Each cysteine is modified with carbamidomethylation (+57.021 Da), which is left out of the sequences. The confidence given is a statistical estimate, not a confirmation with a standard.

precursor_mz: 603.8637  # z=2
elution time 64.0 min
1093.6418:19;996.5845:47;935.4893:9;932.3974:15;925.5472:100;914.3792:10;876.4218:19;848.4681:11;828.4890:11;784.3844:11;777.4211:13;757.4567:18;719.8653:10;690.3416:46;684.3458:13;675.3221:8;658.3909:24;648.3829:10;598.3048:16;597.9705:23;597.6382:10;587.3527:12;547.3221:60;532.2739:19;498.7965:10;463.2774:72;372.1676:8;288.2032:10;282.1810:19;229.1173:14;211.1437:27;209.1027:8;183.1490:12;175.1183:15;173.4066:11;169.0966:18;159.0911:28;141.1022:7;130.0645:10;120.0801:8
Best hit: IPAPAVAALLDR
P(correct): 0.99
Formula: C55H95N15O15 | Precursor mass error: -0.3 ppm | Explained intensity: 60% | Organism: Ferrimicrobium acidiphilum | Stretches of unproven order: A8-D11
Ion assignments: int PA-CO 141.10, int PA 169.10, y1 175.12, a2 183.15, b2 211.14, int LD 229.12, b3 282.18, y9(2+) 463.28, y10(2+) 498.80, y11(2+) 547.32, y5 587.35, y6 658.39, y7 757.46, y8 828.49, y9 925.55, y10 996.58, y11 1093.64

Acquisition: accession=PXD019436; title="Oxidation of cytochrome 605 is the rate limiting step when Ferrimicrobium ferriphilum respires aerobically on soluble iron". Source organism: Ferrimicrobium acidiphilum DSM 19497. Cells lysed in 1% SDS with sonication, reduced with TCEP, alkylated with iodoacetamide, chloroform-methanol precipitated, trypsin digested, SepPak cleaned, basic reverse phase fractionated into 12 fractions; nano C18 LC on Orbitrap Fusion, DDA HCD. Protease: trypsin. Tandem mass spectra were obtained on Orbitrap Fusion by means of HCD fragmentation.